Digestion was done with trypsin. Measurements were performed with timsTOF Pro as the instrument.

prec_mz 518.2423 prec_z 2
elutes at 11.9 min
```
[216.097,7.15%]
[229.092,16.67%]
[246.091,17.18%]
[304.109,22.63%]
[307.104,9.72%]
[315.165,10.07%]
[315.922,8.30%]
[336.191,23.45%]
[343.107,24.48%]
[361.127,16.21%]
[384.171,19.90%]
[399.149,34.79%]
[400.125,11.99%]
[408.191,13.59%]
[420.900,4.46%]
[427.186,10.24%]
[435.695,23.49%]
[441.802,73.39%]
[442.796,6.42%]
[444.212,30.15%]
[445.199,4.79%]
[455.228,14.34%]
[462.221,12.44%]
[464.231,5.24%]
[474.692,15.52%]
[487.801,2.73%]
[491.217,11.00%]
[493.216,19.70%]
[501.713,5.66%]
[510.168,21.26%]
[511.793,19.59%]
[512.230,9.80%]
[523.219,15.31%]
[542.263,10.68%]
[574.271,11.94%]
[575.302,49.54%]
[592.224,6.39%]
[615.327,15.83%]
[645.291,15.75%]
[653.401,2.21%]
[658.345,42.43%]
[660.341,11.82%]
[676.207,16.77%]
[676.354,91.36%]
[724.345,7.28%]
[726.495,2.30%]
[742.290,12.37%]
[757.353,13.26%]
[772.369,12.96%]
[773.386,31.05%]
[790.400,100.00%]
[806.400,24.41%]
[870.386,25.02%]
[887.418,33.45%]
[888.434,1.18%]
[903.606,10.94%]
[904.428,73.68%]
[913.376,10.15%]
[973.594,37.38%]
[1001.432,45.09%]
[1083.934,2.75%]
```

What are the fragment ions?
462.221 y4, 575.302 y5 +I, 676.354 y6 +T, 790.400 y7 +N, 904.428 y8 +N, 246.091 b2 +MN, 574.271 b5 +NTI, 315.165 y3-H2O, 444.212 y4-H2O, 445.199 y4-NH3, 658.345 y6-H2O, 772.369 y7-H2O, 887.418 y8-NH3, 343.107 b3-NH3, 216.097 internal-NT, 229.092 internal-NN

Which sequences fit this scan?
MNNTIEEGK
Estimated confidence: 99%

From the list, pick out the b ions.
b2 and b5.

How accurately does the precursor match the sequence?
The deviation from the calculated m/z of 518.2424 is -0.2 ppm.

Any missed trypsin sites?
None were missed.

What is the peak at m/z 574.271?
m/z 574.271 is due to b5, that is, the first 5 residues (MNNTI), charge 1+.